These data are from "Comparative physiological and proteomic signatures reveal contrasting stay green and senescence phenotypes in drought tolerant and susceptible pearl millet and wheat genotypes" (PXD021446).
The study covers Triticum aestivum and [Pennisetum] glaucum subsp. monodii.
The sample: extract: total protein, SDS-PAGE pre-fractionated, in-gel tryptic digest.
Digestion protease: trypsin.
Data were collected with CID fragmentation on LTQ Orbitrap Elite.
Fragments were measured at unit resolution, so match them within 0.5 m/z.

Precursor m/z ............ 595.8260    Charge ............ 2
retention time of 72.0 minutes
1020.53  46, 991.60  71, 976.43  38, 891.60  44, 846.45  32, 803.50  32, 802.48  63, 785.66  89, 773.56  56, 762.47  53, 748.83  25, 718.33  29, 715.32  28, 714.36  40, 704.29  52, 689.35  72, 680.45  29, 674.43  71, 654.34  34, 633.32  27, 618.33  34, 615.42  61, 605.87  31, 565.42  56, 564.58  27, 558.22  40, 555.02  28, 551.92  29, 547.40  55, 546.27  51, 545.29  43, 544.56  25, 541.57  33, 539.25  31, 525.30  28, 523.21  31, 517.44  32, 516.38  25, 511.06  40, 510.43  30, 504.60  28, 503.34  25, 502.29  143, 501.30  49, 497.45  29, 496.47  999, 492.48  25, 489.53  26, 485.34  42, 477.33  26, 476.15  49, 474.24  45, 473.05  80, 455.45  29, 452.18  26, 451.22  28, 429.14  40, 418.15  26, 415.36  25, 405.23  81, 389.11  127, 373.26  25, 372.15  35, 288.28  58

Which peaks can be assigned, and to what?
372.15: y_3-NH3
389.11: y_3
429.14: b_4
502.29: y_4
503.34: y_4 13C
558.22: b_5-H2O
615.42: y_5
689.35: b_6
762.47: y_6
802.48: b_7
803.50: b_7 13C
891.60: y_7
1020.53: y_8

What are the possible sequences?
#1 AVEEFIINQK (confidence 99%)

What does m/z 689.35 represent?
The ion at m/z 689.35 is b_6, corresponding to the first 6 residues (AVEEFI), charge 1+.

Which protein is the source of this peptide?
HP domain-containing protein (LOC123072515, A0A3B6FXN1, Triticum aestivum), residues 308 to 317 (shared; other genes: 2).

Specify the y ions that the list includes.
y3, y4, y5, y6, y7 and y8.

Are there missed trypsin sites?
No site was missed.